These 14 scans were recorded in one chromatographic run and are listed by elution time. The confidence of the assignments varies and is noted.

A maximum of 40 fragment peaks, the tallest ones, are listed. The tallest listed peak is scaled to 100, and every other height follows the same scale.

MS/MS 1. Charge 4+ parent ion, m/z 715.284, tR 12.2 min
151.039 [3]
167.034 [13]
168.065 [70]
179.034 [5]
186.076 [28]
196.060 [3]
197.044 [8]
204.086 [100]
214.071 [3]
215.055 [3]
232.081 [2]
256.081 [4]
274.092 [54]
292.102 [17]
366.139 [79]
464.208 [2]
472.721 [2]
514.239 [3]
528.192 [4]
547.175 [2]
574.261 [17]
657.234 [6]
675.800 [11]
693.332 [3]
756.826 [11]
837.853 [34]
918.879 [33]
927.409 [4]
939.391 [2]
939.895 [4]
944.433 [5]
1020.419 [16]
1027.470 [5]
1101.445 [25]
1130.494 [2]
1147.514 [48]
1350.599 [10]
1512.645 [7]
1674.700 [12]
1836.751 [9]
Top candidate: unidentified

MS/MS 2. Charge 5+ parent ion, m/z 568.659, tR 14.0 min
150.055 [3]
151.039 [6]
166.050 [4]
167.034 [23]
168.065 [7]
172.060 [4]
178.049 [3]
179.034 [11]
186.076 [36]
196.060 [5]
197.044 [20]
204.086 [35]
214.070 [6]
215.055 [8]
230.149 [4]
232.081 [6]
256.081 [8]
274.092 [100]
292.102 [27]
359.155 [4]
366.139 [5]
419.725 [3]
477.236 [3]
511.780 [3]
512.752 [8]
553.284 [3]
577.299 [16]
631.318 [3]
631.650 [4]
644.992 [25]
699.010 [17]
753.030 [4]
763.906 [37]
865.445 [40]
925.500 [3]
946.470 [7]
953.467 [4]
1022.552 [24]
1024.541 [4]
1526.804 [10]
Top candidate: unassigned

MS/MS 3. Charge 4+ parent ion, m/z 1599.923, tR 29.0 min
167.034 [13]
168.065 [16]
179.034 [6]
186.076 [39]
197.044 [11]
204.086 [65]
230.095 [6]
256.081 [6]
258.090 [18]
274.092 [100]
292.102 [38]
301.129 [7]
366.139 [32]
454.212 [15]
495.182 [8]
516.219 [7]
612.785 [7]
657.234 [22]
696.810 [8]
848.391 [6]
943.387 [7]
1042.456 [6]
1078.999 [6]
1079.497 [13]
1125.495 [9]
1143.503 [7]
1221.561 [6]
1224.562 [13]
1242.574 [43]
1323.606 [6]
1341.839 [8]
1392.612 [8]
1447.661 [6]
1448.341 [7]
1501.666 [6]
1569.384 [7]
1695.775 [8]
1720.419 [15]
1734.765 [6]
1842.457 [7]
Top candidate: no confident match

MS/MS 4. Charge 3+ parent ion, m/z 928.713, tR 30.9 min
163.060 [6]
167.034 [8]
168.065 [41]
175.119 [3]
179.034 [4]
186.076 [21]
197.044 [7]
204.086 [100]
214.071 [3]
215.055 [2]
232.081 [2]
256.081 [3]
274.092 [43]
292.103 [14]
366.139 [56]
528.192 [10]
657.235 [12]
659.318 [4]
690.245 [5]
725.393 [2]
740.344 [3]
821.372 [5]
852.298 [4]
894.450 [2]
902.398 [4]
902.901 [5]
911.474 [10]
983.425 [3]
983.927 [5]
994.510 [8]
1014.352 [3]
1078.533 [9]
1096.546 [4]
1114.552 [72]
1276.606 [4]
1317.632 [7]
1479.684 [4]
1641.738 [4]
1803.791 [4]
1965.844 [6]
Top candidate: no reliable match

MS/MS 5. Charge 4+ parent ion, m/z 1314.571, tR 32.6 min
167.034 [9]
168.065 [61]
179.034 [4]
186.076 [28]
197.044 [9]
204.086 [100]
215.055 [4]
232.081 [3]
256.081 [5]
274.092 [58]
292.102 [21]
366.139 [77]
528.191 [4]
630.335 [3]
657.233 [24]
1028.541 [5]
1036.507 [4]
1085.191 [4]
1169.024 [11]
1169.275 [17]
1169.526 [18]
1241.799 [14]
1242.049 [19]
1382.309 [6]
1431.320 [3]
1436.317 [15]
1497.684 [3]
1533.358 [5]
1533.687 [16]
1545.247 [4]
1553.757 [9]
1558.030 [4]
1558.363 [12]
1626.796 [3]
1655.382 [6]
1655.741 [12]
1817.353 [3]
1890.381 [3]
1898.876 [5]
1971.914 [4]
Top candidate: not identified

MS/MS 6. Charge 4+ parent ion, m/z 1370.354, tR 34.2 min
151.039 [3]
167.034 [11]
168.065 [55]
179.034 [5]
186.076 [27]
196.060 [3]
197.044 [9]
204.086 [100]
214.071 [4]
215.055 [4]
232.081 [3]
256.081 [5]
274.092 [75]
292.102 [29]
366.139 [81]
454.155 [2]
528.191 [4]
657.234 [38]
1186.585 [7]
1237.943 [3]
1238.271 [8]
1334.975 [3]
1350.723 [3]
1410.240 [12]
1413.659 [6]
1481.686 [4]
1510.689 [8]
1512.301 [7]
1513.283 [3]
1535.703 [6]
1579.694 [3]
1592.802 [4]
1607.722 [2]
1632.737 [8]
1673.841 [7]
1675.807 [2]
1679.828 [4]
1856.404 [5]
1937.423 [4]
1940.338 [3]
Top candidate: no reliable match

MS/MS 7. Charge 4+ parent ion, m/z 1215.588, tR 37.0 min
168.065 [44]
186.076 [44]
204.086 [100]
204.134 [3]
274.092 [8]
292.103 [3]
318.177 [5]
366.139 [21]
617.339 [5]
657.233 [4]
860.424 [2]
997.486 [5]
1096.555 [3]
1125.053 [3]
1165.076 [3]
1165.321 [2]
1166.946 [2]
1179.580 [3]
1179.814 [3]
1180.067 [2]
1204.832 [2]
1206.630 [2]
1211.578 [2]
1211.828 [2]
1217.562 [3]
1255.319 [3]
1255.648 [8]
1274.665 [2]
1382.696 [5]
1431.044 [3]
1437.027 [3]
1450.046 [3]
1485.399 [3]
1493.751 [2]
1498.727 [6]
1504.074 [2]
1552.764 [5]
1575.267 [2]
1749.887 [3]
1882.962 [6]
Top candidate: TKPREEQFNSTFRVVSVLTVVHQDWLNGK with an N-glycan of about 1445 Da, composition not settled
Match confidence: 90%
Lower-ranked matches: none close
Assigned peaks:
204.086 HexNAc oxonium
168.065 HexNAc-2H2O oxonium
186.076 HexNAc-H2O oxonium
366.139 HexHexNAc oxonium
1255.648 Y1+Fuc³⁺ 13C
997.486 y8
617.339 y5
318.177 y3
204.134 y2
1255.319 Y1+Fuc³⁺
1096.555 y9
1206.630 Y1³⁺
860.424 y7

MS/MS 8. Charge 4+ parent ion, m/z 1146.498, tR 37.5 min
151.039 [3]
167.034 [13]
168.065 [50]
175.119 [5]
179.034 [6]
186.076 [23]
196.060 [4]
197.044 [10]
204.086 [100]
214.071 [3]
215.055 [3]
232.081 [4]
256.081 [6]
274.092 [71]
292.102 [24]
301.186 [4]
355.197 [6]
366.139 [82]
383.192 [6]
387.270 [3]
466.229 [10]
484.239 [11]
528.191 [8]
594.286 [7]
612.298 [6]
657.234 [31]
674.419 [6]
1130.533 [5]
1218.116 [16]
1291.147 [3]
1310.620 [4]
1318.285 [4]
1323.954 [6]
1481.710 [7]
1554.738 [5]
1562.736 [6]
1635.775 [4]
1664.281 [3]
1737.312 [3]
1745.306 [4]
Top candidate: LDAPTNLQFVN(HexNAc4Hex5Fuc1NeuAc2)ETDSTVLVR
Match confidence: 90%
Lower-ranked matches: none close
Chemical formula: C187H304N32O99 | Order not fixed by the main ion series: L1-N6, L7-D14, S15-V17, L18-V19
Assigned peaks:
204.086 HexNAc oxonium
366.139 HexHexNAc oxonium
274.092 NeuAc-H2O oxonium
168.065 HexNAc-2H2O oxonium
657.234 HexHexNAcNeuAc oxonium
292.102 NeuAc oxonium
186.076 HexNAc-H2O oxonium
1218.116 Y1²⁺
528.191 Hex2HexNAc oxonium
1481.710 Y4²⁺
594.286 b6-H2O
612.298 b6
1562.736 Y5²⁺
674.419 y6
175.119 y1
387.270 y3
1291.147 Y1+Fuc²⁺

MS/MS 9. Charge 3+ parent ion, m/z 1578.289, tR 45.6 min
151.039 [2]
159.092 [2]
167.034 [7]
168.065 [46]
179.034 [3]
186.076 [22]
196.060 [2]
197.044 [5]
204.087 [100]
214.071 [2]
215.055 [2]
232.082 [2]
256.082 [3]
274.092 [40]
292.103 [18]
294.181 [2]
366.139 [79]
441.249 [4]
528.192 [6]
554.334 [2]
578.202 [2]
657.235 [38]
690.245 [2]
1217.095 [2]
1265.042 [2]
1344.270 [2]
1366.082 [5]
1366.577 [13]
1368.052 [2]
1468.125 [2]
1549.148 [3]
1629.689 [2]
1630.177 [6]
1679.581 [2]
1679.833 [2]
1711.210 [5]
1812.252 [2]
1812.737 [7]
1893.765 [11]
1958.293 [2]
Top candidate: no confident match

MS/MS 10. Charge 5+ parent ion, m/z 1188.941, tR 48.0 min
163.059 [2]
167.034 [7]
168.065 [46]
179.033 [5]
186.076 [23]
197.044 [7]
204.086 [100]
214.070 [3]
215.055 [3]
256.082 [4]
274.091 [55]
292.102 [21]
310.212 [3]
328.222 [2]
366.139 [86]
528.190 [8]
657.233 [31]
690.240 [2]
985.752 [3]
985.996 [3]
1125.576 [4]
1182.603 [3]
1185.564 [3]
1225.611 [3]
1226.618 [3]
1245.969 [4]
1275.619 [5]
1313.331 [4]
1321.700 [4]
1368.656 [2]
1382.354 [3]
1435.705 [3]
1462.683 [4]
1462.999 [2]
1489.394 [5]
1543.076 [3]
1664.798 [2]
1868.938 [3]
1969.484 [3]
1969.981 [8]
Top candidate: unidentified

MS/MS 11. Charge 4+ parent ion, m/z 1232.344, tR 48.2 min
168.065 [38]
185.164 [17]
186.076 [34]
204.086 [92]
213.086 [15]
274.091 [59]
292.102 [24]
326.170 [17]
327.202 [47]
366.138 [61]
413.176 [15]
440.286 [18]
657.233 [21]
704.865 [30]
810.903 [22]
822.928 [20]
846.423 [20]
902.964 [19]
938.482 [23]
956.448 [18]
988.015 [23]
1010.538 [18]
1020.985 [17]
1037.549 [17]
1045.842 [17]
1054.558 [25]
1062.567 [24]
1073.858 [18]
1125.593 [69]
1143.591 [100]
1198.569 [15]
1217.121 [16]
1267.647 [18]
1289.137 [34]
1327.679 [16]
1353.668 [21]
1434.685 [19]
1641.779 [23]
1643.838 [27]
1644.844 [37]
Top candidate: no reliable match

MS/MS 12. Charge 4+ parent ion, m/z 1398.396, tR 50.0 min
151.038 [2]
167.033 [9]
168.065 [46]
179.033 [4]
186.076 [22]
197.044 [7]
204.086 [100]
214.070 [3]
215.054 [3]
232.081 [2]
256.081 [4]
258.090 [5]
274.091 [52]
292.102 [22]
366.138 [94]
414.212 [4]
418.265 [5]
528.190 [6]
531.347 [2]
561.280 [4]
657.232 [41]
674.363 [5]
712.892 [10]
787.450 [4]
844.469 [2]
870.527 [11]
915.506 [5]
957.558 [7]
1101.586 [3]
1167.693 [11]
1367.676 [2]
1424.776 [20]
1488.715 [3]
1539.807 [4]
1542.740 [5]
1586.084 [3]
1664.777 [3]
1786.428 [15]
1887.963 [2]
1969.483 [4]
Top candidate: LYHFLLGAWSLNATELDPC(cam)PLSPELLGLTK, glycosylated (about 2222 Da of glycan, composition uncertain)
Match confidence: 90%
Lower-ranked matches: none close
Assigned peaks:
204.086 HexNAc oxonium
366.138 HexHexNAc oxonium
274.091 NeuAc-H2O oxonium
168.065 HexNAc-2H2O oxonium
657.232 HexHexNAcNeuAc oxonium
186.076 HexNAc-H2O oxonium
292.102 NeuAc oxonium
1424.776 y13
1786.428 Y1²⁺
870.527 y8
1167.693 y11
712.892 y13²⁺
957.558 y9
528.190 Hex2HexNAc oxonium
915.506 b8
418.265 y4
674.363 b5
258.090 int. PC(cam)
561.280 b4
414.212 b3
1539.807 y14
787.450 b6
1101.586 b9
531.347 y5
1887.963 Y2²⁺
844.469 b7

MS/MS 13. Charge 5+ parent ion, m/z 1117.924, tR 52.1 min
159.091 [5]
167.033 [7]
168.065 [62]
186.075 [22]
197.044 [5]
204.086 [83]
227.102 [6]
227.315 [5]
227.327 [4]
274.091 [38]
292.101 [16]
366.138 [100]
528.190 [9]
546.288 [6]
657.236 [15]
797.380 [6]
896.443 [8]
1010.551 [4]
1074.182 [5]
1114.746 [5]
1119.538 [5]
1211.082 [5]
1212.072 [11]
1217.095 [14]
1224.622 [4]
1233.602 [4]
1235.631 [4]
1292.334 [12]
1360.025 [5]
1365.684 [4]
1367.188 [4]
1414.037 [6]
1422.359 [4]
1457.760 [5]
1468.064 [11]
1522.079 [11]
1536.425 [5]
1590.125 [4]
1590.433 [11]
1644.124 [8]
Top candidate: unidentified

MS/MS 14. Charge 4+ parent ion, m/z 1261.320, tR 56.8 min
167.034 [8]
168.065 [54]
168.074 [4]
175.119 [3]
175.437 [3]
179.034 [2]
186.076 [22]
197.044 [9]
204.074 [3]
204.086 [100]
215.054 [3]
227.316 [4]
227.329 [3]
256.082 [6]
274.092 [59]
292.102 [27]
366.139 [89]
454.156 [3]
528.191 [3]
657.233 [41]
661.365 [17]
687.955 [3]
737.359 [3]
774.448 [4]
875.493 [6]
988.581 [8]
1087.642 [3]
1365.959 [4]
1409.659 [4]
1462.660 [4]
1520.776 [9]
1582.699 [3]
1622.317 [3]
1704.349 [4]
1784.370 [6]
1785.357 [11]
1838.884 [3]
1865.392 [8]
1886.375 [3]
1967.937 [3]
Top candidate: VHN(HexNAc4Hex5NeuAc2)GSEILFSYFQDLVITLPFELR
Match confidence: 90%
Lower-ranked matches: none close
Chemical formula: C218H337N37O98 | Order not fixed by the main ion series: V1-I7, L8-L15, P20-L23
Assigned peaks:
204.086 HexNAc oxonium
366.139 HexHexNAc oxonium
274.092 NeuAc-H2O oxonium
168.065 HexNAc-2H2O oxonium
657.233 HexHexNAcNeuAc oxonium
292.102 NeuAc oxonium
186.076 HexNAc-H2O oxonium
661.365 y5
1520.776 Y1²⁺
988.581 y8
1865.392 Y5²⁺
875.493 y7
1784.370 Y4²⁺
774.448 y6
1087.642 y9
528.191 Hex2HexNAc oxonium
1622.317 Y2²⁺
175.119 y1
737.359 b7

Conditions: Recorded for this sample: material: plasma. For digestion, trypsin was used. Precursors were fragmented using HCD.